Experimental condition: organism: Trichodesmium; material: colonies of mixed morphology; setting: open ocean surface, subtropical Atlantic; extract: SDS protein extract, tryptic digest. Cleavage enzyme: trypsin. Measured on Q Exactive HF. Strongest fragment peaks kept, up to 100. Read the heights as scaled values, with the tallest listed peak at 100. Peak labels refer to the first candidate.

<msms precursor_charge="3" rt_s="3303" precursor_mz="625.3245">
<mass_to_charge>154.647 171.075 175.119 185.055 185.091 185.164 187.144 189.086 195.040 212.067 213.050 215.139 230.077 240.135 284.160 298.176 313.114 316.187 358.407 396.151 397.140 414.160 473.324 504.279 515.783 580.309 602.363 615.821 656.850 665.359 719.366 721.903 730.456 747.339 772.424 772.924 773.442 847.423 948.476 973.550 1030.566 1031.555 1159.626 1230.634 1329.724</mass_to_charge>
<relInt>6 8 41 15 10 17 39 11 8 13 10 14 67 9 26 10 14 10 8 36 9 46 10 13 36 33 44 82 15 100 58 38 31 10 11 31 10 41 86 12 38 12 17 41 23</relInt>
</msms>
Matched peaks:
175.119,y1 +R
473.324,y4 +VKA
602.363,y5 +E
730.456,y6 +K
973.550,y8 +NE
1030.566,y9 +G
515.783,y9^2
1159.626,y10 +E
580.309,y10^2
1230.634,y11 +A
615.821,y11^2
1329.724,y12 +V
665.359,y12^2
721.903,y13^2 +I
772.424,y14^2 +T
230.077,b2 +DN
656.850,y12-NH3^2
212.067,b2-H2O
213.050,b2-NH3
313.114,b3-H2O
414.160,b4-H2O
187.144,TI-CO internal
215.139,TI internal
298.176,TTI-H2O internal
316.187,TTI internal
Suggested sequence: DNTTIVAEGNEKEVKAR (high, 99%)
PTMs: none
Monoisotopic mass: 1872.9541 Da
Bonds covered: 12 of 16
Measured neutral mass: 1872.952 Da
Residues whose order the peaks leave open: D1-N2, N10-E11, V14-A16